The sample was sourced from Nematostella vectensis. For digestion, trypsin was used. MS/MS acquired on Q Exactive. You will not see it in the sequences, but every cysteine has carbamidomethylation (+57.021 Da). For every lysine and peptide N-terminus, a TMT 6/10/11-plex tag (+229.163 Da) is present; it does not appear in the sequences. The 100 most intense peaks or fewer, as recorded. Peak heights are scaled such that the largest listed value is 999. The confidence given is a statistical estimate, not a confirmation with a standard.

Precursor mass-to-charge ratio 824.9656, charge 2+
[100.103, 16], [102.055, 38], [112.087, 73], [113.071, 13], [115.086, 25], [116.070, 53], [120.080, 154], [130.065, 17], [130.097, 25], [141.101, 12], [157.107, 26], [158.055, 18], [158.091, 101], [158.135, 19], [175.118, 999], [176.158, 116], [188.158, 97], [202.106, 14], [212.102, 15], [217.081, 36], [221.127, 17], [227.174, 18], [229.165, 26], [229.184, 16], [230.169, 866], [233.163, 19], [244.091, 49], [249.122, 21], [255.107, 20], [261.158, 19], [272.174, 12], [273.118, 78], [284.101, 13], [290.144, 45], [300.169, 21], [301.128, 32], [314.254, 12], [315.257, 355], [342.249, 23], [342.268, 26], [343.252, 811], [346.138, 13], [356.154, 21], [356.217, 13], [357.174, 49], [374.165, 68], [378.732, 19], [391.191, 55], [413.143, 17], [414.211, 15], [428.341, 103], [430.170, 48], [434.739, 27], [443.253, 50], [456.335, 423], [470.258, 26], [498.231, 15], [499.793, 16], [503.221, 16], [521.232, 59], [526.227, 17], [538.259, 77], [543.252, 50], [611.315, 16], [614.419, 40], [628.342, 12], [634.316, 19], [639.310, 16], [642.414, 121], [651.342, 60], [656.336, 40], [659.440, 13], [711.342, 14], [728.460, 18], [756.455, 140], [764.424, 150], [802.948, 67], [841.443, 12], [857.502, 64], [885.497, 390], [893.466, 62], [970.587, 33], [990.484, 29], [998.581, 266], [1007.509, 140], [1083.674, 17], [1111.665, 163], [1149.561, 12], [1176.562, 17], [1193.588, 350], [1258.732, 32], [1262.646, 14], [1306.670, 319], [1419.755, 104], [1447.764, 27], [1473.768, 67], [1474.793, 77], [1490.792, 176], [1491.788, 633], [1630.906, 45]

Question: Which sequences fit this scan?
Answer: LIWNELLFTDR (firm)

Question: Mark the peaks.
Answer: 102.06 immonium E, 112.09 immonium R-NH3, 120.08 immonium F, 157.11 y(1)-H2O, 158.09 y(1)-NH3, 175.12 y(1), 217.08 int. TD, 221.13 int. FT-CO, 227.17 int. LL, 230.17 tag ion, 233.16 int. LF-CO, 244.09 int. NE, 249.12 int. FT, 261.16 int. LF, 272.17 int. IW-CO, 273.12 y(2)-NH3, 290.14 y(2), 300.17 int. IW, 301.13 int. WN, 315.26 a(1), 343.25 b(1), 356.22 int. ELL, 357.17 int. NEL, 374.17 y(3)-NH3, 391.19 y(3), 414.21 int. IWN, 428.34 a(2), 430.17 int. WNE, 456.34 b(2), 470.26 int. NELL, 521.23 y(4)-NH3, 538.26 y(4), 543.25 int. IWNE, 614.42 a(3), 634.32 y(5)-NH3, 642.41 b(3), 651.34 y(5), 728.46 a(4), 756.46 b(4), 764.42 y(6), 857.50 a(5), 885.50 b(5), 893.47 y(7), 970.59 a(6), 990.48 y(8)-NH3, 998.58 b(6), 1007.51 y(8), 1083.67 a(7), 1111.67 b(7), 1176.56 y(9)-NH3, 1193.59 y(9), 1258.73 b(8), 1306.67 y(10), 1474.79 b(10)

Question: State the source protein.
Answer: Chitin-binding type-2 domain-containing protein (NEMVEDRAFT_v1g214762, A7SN03), residues 334 to 344 (shared; other genes: 1).

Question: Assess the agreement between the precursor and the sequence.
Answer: -1.3 ppm, based on a calculated m/z of 824.9666.

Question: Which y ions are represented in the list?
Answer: y1, y2, y3, y4, y5, y6, y7, y8, y9 and y10.

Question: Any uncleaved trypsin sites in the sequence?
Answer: There are none.